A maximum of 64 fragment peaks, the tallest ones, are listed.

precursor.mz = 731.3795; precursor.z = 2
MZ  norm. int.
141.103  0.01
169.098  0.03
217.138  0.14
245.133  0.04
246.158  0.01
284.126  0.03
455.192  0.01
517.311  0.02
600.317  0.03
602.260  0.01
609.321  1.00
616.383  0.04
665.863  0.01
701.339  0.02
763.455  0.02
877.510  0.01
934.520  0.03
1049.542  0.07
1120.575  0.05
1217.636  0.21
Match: MIPADGNFVSAIAR
Confidence in the match: high, 99%
Could also be: none close
Modified residues: none
Formula: C64H104N18O19S
Calculated monoisotopic mass: 1460.7446 Da
Cleavages seen: 9 of 13
Neutral mass: 1460.744 Da
Specificity: one end was not made by the enzyme
Residues the ladder does not order: G6-N7, S10-I12, A13-R14
What each peak is:
y2+	246.158
y5+	517.311
y6+	616.383
y7+	763.455
y9+	934.520
y10+	1049.542
y11+	1120.575
y12+	1217.636
y12++	609.321
y13++	665.863
b2+	245.133
y12-H2O++	600.317
a2+	217.138
int(PA-CO)	141.103
int(PA)	169.098
int(PAD)	284.126
int(PADGN)	455.192
int(PADGNF)	602.260

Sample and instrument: Source organism: Diplonema papillatum. Conditions of this sample: strain: ATCC 50162; material: cells; medium: ocean salt medium with 1% horse serum and 0.04% yeast extract; time: late exponential phase. Digestion protease: trypsin. Run on LTQ Orbitrap Elite. These are deconvoluted peaks, so an ion of higher charge, the precursor included, can appear at its 1+ m/z.